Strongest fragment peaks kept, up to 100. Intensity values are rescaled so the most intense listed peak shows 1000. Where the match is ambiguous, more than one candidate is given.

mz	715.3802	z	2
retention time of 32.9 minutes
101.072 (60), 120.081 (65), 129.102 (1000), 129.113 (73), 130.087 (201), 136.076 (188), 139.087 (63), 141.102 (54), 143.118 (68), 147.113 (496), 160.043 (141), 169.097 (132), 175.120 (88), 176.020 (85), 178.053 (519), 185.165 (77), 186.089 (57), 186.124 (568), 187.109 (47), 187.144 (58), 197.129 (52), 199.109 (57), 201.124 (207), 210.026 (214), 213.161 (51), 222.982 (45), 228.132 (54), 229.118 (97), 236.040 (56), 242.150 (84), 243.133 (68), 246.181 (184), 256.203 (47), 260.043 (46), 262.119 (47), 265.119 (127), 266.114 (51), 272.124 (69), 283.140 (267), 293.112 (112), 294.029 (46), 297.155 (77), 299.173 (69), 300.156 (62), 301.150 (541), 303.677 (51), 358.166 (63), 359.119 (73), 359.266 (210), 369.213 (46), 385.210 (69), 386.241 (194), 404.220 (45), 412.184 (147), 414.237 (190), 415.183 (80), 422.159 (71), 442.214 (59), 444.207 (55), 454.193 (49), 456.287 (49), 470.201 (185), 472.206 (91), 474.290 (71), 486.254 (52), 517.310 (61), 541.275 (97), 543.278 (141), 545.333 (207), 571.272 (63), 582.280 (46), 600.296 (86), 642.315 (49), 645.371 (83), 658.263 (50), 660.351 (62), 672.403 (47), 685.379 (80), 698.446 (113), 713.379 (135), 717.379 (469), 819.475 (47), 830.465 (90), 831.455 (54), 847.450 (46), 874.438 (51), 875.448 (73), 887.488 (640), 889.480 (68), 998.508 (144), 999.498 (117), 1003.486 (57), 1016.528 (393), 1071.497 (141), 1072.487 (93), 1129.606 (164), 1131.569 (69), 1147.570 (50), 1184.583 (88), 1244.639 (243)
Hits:
* GKDIEGIGDADLVK 0.99
Formula: C61H104N16O23
Monoisotopic mass: 1428.7460 Da
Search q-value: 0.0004
Ions assigned: 147.113 -> y1, 246.181 -> y2, 359.266 -> y3, 474.290 -> y4, 545.333 -> y5, 660.351 -> y6, 717.379 -> y7, 830.465 -> y8, 887.488 -> y9, 1016.528 -> y10, 1129.606 -> y11, 1244.639 -> y12, 186.124 -> b2, 301.150 -> b3, 414.237 -> b4, 543.278 -> b5, 600.296 -> b6, 713.379 -> b7, 1071.497 -> b11, 1184.583 -> b12, 129.102 -> y1-H2O, 130.087 -> y1-NH3, 456.287 -> y4-H2O, 998.508 -> y10-H2O, 999.498 -> y10-NH3, 169.097 -> b2-NH3, 283.140 -> b3-H2O, 582.280 -> b6-H2O, 386.241 -> a4, 185.165 -> internal-LV-CO, 201.124 -> internal-DI-CO, 213.161 -> internal-LV, 229.118 -> internal-DI, 243.133 -> internal-IE, 300.156 -> internal-IEG, 359.119 -> internal-GDAD, 415.183 -> internal-DIEG, 486.254 -> internal-KDIE

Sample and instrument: Peptides were produced with trypsin as the protease. Source instrument: Q Exactive.